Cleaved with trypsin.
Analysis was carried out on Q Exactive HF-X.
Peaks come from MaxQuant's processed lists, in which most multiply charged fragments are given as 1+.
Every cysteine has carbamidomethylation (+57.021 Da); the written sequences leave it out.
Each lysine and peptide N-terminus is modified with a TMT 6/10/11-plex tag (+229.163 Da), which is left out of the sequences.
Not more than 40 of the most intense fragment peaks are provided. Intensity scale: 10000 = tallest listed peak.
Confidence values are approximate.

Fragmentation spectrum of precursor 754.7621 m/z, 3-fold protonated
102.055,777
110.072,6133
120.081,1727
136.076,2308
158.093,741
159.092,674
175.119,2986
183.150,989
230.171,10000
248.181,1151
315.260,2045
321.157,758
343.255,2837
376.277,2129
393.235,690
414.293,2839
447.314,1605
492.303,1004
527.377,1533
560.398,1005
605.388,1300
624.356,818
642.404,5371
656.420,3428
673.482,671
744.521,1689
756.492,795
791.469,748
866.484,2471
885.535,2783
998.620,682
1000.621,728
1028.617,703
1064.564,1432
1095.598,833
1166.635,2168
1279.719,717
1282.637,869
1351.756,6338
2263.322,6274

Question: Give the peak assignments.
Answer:
376.28: y1 +K
447.31: y2 +A
560.40: y3 +L
673.48: y4 +L
744.52: y5 +A
393.24: b1 +Y
492.30: b2 +V
605.39: b3 +I
791.47: b4 +W
1064.56: b7 +SAD
1282.64: b9 +MS
110.07: immonium H
136.08: immonium Y
159.09: immonium W
230.17: tag ion

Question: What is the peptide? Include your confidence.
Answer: {"YVIWSADMSHVALLAK": "almost certain, 99%"}

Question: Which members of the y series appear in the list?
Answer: y1, y2, y3, y4 and y5.